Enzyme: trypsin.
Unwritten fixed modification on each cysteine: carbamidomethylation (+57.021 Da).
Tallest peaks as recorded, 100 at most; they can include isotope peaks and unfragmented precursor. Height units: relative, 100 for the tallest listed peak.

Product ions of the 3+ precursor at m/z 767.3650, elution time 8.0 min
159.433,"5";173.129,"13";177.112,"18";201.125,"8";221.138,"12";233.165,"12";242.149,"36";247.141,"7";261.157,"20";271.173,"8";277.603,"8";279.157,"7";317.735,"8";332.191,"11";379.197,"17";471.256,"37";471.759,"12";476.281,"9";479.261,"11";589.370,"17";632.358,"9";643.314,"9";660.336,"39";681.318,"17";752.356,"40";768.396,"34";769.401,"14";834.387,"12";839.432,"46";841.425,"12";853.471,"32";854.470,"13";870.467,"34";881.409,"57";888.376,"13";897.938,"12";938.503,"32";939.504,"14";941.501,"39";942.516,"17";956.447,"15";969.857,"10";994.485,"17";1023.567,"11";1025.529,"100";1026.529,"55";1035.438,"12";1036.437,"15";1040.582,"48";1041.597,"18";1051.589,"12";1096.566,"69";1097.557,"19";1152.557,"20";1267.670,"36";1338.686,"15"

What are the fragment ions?
261.16: y(2), 332.19: y(3), 479.26: y(4), 681.32: y(6), 752.36: y(7), 881.41: y(8), 994.49: y(9), 1152.56: y(11), 242.15: b(2), 888.38: b(7), 1035.44: b(8), 1036.44: b(8) iso1

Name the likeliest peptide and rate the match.
  LQTDWEDFLGTLEASDFANK | 0.99

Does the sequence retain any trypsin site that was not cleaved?
No missed cleavages.

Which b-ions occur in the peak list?
b2, b7 and b8.